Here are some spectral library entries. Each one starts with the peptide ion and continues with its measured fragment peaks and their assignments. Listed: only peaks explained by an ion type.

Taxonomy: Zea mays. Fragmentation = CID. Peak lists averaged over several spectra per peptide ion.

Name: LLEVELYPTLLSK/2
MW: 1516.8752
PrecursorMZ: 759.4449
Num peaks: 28
199.1774 93 a2
227.1711 144 b2
234.1425 37 y2
340.1440 54 internal EVE-H2O
347.2231 51 y3
356.2104 405 b3
358.1529 89 internal EVE
425.2680 62 internal PTLL
427.2848 74 a4
455.2789 154 b4
460.3064 51 y4
556.3226 66 a5
561.3539 57 y5
566.3104 53 b5-H2O
584.3208 275 b5
640.3931 56 y6-H2O
658.4034 999 y6
669.4082 49 a6
697.4032 132 b6
803.4604 36 y7-H2O
821.4654 730 y7
860.4667 72 b7
934.5484 479 y8
1045.5760 40 y9-H2O
1063.5905 548 y9
1162.6581 275 y10
1273.6899 32 y11-H2O
1291.7006 178 y11
Est. probability: 99%